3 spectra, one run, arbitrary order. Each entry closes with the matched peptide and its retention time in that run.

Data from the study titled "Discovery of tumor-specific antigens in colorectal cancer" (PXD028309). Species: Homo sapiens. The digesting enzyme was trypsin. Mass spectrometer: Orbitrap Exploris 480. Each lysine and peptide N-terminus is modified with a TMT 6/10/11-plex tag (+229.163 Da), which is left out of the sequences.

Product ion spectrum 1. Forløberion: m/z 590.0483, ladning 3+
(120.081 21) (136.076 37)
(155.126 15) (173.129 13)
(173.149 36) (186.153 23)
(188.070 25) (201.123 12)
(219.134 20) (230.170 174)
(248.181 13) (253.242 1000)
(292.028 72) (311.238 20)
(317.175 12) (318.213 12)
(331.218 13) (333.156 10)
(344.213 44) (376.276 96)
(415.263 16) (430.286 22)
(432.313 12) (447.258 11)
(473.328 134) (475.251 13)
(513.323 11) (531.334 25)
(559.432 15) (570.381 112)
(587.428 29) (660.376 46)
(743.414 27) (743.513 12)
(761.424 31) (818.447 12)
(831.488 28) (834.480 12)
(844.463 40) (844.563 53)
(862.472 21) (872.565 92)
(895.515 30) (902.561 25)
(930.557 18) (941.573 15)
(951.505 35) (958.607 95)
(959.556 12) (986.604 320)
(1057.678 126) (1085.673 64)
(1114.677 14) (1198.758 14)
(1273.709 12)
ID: KVGENVLPPK (confident)
Fragment assignments: [(986.604, "b5"), (230.170, "cleaved tag"), (473.328, "y2"), (1057.678, "a6"), (570.381, "y3"), (376.276, "y1"), (958.607, "a5"), (872.565, "b4"), (1085.673, "b6"), (844.563, "a4"), (587.428, "b1"), (559.432, "a1"), (1198.758, "b7"), (743.513, "b3")]
Retention time: 62.7 min

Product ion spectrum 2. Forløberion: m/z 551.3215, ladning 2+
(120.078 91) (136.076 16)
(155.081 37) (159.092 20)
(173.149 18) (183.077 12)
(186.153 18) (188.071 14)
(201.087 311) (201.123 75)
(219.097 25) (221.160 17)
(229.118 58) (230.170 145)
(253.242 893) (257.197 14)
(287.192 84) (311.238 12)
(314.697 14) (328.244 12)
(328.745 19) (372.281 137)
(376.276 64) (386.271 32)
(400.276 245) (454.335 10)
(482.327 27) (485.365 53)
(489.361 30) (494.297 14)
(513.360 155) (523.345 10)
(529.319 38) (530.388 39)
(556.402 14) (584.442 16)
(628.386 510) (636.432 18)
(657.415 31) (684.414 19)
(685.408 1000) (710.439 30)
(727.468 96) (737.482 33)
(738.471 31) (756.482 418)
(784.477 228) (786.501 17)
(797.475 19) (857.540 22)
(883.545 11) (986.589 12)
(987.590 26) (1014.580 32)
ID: GLIDGVVEA (confident)
Fragment assignments: [(685.408, "b5"), (628.386, "b4"), (756.482, "a6"), (201.087, "y2-H2O"), (400.276, "b2"), (784.477, "b6"), (513.360, "b3"), (230.170, "cleaved tag"), (372.281, "a2"), (287.192, "b1"), (201.123, "ID-CO internal"), (229.118, "ID internal"), (485.365, "a3"), (657.415, "a5"), (219.097, "y2"), (883.545, "b7")]
Retention time: 88.2 min

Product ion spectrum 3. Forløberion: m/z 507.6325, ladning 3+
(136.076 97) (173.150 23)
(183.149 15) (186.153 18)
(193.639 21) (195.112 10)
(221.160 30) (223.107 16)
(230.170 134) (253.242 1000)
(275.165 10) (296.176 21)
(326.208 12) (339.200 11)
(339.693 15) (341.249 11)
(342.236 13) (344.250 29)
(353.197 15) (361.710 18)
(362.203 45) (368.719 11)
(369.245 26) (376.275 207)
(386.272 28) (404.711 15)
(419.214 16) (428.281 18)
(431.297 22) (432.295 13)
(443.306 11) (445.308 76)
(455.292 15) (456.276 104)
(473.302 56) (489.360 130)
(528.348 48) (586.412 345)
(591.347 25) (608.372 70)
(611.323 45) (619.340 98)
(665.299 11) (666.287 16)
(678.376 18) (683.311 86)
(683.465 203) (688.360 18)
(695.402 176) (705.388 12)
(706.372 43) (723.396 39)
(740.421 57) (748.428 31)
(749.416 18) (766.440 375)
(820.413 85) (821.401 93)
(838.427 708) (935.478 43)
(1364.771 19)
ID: RSYSDPPLK (confident)
Fragment assignments: [(838.427, "b5"), (586.412, "y3"), (376.275, "y1"), (683.465, "y4"), (695.402, "a4"), (230.170, "cleaved tag"), (489.360, "y2"), (456.276, "b2-NH3"), (619.340, "b3-NH3"), (136.076, "immonium Y"), (821.401, "b5-NH3"), (820.413, "b5-H2O"), (445.308, "a2"), (608.372, "a3"), (473.302, "b2"), (362.203, "b4 2+"), (706.372, "b4-NH3"), (935.478, "b6"), (723.396, "b4"), (386.272, "b1"), (193.639, "b1 2+"), (455.292, "b2-H2O"), (353.197, "b4-H2O 2+"), (342.236, "y4 2+"), (705.388, "b4-H2O"), (195.112, "PP internal")]
Retention time: 46.7 min